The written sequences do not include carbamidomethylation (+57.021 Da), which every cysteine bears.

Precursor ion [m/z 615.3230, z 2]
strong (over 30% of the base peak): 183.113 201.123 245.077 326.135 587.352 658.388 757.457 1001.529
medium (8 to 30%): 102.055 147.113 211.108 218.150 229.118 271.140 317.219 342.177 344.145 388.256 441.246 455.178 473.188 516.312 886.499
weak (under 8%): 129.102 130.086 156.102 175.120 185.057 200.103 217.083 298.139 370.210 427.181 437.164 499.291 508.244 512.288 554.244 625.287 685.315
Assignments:
y7: 658.388
a2: 201.123
DE internal: 245.077
y10: 1001.529
y8: 757.457
y6: 587.352
b3-H2O: 326.135
b2-H2O: 211.108
b4-H2O: 455.178
b3: 344.145
a1: 102.055
b2: 229.118
AAQA internal: 342.177
y2: 218.150
b4: 473.188
y4: 388.256
AAQ internal: 271.140
y5: 516.312
y3: 317.219
y9: 886.499
y1: 147.113
y1-H2O: 129.102
b5-H2O: 554.244
DE-CO internal: 217.083
VAAQ internal: 370.210
y1-NH3: 130.086
AQ internal: 200.103
y5-NH3: 499.291
b6-H2O: 625.287
Putative peptide: EVDEVAAQAVAK
Conf.: confident, 99%
Other candidates: n/a
Mods: none | Elemental formula: C52H88N14O20 | Mass error: +1.2 ppm | Intensity explained: 87% | Cleavages seen: 10 of 11 | Protein match: Bifunctional purine biosynthesis protein PurH (purH, Q2SZ52) | Residues: 319-330 | Order not shown by the fragments: E1-V2

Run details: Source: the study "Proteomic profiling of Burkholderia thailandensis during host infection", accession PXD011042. Organisms in this study: Homo sapiens and Burkholderia thailandensis. Sample conditions: extract: total lysate (input); fraction: gel band 9. The peptides result from digestion with trypsin. The measurements were made on Q Exactive.